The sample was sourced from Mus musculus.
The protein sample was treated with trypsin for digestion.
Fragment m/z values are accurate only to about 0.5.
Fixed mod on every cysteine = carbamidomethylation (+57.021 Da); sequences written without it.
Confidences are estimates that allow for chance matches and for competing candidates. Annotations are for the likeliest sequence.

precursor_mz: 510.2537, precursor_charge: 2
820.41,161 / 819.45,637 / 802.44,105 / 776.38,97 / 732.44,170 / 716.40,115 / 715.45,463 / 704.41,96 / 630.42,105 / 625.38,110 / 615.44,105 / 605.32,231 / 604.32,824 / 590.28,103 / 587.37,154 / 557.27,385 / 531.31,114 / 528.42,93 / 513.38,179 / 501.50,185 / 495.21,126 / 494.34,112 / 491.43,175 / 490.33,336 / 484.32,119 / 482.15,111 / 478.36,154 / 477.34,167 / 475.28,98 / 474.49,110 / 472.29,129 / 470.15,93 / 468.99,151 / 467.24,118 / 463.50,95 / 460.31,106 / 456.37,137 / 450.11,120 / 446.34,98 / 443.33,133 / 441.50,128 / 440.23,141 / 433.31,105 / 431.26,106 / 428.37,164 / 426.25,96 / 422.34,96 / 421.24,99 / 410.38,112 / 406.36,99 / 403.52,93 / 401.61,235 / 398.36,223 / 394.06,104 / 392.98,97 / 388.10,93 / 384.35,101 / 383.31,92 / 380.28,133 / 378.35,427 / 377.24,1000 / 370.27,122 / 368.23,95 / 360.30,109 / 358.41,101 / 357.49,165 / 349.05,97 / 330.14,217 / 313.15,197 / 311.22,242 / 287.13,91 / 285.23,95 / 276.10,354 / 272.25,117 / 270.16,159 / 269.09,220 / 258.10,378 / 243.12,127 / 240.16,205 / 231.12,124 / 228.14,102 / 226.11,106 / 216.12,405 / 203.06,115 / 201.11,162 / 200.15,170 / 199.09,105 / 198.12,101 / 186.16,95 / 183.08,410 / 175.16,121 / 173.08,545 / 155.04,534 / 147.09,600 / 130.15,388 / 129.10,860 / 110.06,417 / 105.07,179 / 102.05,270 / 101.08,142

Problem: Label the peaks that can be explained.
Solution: 147.09: y1+; 276.10: y2+; 377.24: y3+; 490.33: y4+; 604.32: y5+; 732.44: y6+; 819.45: y7+; 201.11: b2+; 129.10: y1-H2O+; 472.29: y4-H2O+; 802.44: y7-NH3+; 183.08: b2-H2O+; 102.05: a1+; 173.08: a2+; 501.50: p-H2O++; 605.32: y5+ isotope; 820.41: y7+ isotope

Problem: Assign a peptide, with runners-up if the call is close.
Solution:
#1 EASQNITEK [0.99]